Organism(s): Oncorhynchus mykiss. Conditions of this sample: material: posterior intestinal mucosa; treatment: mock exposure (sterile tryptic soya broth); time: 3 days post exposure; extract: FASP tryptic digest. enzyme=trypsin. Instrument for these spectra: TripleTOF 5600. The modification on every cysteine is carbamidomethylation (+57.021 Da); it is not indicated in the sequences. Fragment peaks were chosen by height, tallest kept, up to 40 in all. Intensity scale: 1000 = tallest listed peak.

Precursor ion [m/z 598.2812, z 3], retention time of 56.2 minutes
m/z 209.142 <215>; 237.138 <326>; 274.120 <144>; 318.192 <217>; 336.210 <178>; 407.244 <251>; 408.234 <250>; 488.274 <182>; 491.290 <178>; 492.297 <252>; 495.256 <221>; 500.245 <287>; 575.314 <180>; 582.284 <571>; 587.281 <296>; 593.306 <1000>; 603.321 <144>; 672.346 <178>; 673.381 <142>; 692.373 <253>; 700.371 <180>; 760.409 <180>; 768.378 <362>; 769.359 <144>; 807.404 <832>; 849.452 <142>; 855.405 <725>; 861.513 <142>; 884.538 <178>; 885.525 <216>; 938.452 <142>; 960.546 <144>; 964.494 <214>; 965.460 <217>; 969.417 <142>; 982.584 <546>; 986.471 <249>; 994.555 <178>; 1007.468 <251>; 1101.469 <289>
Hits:
1. HVVAGEVDMSWSSFNK (99%)
Modifications: none
Formula: C79H117N21O25S
Theoretical neutral mass: 1791.8250 Da
Cleavages seen: 11 of 15
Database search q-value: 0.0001
Stretches of unproven order: H1-V2, G5-E6, F14-K16
Fragment annotation: 593.31 = b6, 807.40 = b8, 855.41 = y7, 582.28 = y5, 768.38 = y6, 237.14 = b2, 1101.47 = y9, 692.37 = b7, 407.24 = b4, 1007.47 = b10-H2O, 408.23 = y3, 495.26 = y4, 318.19 = b3-H2O, 209.14 = a2, 336.21 = b3, 274.12 = int(SW), 938.45 = b9, 969.42 = y8-NH3